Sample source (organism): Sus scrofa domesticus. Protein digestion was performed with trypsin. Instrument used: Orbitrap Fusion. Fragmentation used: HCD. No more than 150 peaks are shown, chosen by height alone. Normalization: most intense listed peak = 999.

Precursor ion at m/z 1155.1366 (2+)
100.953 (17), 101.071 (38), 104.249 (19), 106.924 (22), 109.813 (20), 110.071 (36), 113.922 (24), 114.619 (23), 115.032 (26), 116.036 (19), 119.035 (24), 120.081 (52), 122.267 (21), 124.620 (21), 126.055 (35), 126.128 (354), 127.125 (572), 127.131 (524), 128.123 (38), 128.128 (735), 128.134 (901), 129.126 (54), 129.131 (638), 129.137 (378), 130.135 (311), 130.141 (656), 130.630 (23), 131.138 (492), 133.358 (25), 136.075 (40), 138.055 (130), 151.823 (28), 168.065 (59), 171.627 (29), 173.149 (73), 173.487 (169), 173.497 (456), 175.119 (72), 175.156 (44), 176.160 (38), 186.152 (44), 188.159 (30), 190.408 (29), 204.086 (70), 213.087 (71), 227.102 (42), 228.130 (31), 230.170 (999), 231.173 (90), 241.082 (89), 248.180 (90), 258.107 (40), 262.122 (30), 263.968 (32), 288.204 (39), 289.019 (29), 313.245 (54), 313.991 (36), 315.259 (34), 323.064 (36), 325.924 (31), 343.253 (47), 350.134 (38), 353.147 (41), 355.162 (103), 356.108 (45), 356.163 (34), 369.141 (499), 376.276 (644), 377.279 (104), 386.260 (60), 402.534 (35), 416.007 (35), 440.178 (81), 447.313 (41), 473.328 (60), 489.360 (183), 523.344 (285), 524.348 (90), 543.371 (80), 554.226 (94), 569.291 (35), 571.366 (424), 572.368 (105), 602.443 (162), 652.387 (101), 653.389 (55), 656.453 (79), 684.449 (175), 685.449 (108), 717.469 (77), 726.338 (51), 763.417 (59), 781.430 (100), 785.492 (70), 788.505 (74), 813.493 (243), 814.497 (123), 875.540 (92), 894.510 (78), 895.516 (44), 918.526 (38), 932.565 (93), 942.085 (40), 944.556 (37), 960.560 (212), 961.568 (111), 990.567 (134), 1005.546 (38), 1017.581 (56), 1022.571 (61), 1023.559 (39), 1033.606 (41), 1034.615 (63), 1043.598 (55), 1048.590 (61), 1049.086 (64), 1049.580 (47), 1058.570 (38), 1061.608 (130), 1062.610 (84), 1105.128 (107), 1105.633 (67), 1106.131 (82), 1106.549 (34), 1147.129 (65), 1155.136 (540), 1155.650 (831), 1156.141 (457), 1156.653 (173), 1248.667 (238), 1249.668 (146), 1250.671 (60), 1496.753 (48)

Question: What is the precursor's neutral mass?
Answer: 2308.259 Da, the result of (m/z minus 1.00728) times 2.

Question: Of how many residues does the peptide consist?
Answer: 14 residues long.

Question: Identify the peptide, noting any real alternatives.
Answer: {"[TMT6plex]-IK[Succinyl]IEFTPEQIEEFK[TMT6plex]": "90%"}

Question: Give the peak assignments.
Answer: 101.071 is Imm-Q, 120.081 is Imm-F, 126.128 is reporter, 127.125 is reporter, 127.131 is reporter, 128.123 is reporter, 128.128 is reporter, 128.134 is reporter, 129.126 is reporter, 129.131 is reporter, 129.137 is reporter, 130.135 is reporter, 130.141 is reporter, 131.138 is reporter, 230.170 is cleaved tag, 231.173 is cleaved tag iso1, 315.259 is a1+, 343.253 is b1+, 355.162 is internal PEQ, 356.163 is internal PEQ iso1, 376.276 is y1+, 377.279 is y1+ iso1, 523.344 is y2+, 524.348 is y2+ iso1, 543.371 is a2+, 571.366 is b2+, 572.368 is b2+ iso1, 652.387 is y3+, 653.389 is y3+ iso1, 656.453 is a3+, 684.449 is b3+, 685.449 is b3+ iso1, 763.417 is y4-H2O+, 781.430 is y4+, 785.492 is a4+, 813.493 is b4+, 814.497 is b4+ iso1, 894.510 is y5+, 895.516 is y5+ iso1, 932.565 is a5+, 960.560 is b5+, 961.568 is b5+ iso1, 1005.546 is y6-NH3+, 1022.571 is y6+, 1033.606 is a6+, 1043.598 is b6-H2O+, 1061.608 is b6+, 1062.610 is b6+ iso1, 1155.136 is p++, 1248.667 is y8+, 1249.668 is y8+ iso1, 1250.671 is y8+ iso2